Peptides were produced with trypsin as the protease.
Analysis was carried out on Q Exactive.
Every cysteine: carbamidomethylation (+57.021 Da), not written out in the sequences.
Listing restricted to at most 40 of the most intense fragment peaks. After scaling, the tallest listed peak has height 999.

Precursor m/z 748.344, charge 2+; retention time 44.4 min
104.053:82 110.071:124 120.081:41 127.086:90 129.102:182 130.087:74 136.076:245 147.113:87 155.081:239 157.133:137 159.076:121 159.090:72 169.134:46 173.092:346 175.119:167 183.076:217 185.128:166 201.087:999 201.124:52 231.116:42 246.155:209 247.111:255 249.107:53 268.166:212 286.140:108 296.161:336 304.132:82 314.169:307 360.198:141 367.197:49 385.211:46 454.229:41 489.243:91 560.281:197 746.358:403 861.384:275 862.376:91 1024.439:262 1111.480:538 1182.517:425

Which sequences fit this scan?
EAIASYDWAENAR (99%)

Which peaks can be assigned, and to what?
201.087 -> b2, 1111.480 -> y9, 1182.517 -> y10, 746.358 -> y6, 173.092 -> a2, 296.161 -> b3-H2O, 314.169 -> b3, 861.384 -> y7, 1024.439 -> y8, 136.076 -> imm. Y, 183.076 -> b2-H2O, 246.155 -> y2, 560.281 -> y5, 175.119 -> y1, 185.128 -> internal AI, 360.198 -> y3, 157.133 -> internal AI-CO, 159.076 -> internal AS, 489.243 -> y4, 159.090 -> imm. W, 367.197 -> b4-H2O, 385.211 -> b4, 454.229 -> b5-H2O

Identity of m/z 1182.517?
Ion: y10. m/z: 1182.517. Corresponds to the last 10 residues (ASYDWAENAR), charge 1+.

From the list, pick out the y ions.
y1, y2, y3, y4, y5, y6, y7, y8, y9 and y10.